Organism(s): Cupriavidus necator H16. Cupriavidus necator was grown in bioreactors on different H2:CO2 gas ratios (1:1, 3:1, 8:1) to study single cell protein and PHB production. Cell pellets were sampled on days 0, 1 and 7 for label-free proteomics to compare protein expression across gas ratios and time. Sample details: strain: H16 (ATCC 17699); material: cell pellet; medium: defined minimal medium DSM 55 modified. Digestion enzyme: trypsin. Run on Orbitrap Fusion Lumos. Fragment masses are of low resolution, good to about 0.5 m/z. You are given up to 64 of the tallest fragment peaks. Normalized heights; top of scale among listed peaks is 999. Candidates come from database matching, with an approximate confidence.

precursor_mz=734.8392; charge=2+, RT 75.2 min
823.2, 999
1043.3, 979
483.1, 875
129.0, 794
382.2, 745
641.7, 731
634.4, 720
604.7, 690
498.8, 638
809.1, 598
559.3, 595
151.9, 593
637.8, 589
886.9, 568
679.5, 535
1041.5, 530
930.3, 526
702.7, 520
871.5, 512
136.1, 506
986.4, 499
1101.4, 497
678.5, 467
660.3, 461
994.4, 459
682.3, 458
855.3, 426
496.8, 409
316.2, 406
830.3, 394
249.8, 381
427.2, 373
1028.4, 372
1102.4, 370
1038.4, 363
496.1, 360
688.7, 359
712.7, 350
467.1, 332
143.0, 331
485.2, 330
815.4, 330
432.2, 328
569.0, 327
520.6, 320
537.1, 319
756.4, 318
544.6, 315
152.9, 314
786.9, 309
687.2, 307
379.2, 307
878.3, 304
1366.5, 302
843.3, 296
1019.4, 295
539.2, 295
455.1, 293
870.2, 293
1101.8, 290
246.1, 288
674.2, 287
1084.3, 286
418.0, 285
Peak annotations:
136.1,Y immonium
246.1,y2
455.1,a4
483.1,b4
660.3,y6
679.5,y11^2
809.1,b6
823.2,y7
986.4,y8
1084.3,y9-NH3
1101.4,y9
Call: (pyro)-QQKDYYADLDAR
Estimated confidence: firm, 99%
Monoisotopic mass: 1467.6630 Da
Intensity explained: 20%
Backbone bonds with an ion: 6 of 11
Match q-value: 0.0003